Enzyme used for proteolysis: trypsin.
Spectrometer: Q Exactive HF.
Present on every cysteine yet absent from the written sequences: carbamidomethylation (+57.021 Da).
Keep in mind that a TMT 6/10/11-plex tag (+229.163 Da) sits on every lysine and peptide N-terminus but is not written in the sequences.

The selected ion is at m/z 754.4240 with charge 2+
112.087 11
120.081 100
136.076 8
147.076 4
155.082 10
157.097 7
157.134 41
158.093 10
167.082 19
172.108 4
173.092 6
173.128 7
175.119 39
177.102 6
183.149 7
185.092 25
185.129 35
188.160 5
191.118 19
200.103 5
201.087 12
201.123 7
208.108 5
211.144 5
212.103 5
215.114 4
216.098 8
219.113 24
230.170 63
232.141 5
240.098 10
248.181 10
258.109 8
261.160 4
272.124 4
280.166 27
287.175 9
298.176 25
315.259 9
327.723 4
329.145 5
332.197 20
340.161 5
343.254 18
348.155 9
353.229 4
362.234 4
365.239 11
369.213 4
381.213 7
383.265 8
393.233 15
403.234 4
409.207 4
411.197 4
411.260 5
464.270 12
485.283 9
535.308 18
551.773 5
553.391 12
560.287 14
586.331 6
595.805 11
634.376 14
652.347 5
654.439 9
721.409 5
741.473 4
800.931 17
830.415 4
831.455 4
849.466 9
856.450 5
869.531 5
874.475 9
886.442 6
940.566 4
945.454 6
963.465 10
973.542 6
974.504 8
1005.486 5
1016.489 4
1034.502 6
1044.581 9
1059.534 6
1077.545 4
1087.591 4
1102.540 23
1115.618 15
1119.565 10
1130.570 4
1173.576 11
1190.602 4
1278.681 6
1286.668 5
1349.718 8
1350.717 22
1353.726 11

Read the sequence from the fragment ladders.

The precursor appears at m/z 754.4240 with charge 2+; its neutral mass is 1506.833 Da.

y ions, from the C-terminus, starting at water plus a proton (19.018):
y1 175.119: +156.101 = R
y2 232.141: +57.022 = G
y? 874.475: +642.334 = an unassigned stretch
y? 973.542: +99.067 = V
y? 1044.581: +71.039 = A
y? 1115.618: +71.037 = A
MH+ minus the last y ion: 392.22 = Y with the terminal +229.16

Take a proton (1.007) as the start and read the b series from the N-terminus:
b1 393.233: +392.226 = Y with the terminal +229.16
b2 464.270: +71.037 = A
b3 535.308: +71.038 = A
b4 634.376: +99.068 = V
b5 721.409: +87.033 = S
b6 849.466: +128.057 = Q

The complement of y 232.141 lies 427.24 from b 849.466: an unassigned stretch

Sequence with mass gaps: YAAVSQ(427.24 Da)GR.

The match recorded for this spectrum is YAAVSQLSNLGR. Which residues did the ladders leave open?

The gap of 427.24 is LSNL, calculated 427.243.
The peptide's calculated mass is 1506.836 Da.

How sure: very high
Peak assignments:
| m/z | ion |
|---|---|
| 112.087 | imm. R-NH3 |
| 136.076 | imm. Y |
| 158.093 | y_1-NH3+ |
| 175.119 | y_1+ |
| 215.114 | y_2-NH3+ |
| 230.170 | tag ion |
| 232.141 | y_2+ |
| 365.239 | a_1+ |
| 393.233 | b_1+ |
| 464.270 | b_2+ |
| 535.308 | b_3+ |
| 634.376 | b_4+ |
| 721.409 | b_5+ |
| 831.455 | b_6-H2O+ |
| 849.466 | b_6+ |
| 874.475 | y_8+ |
| 973.542 | y_9+ |
| 1044.581 | y_10+ |
| 1115.618 | y_11+ |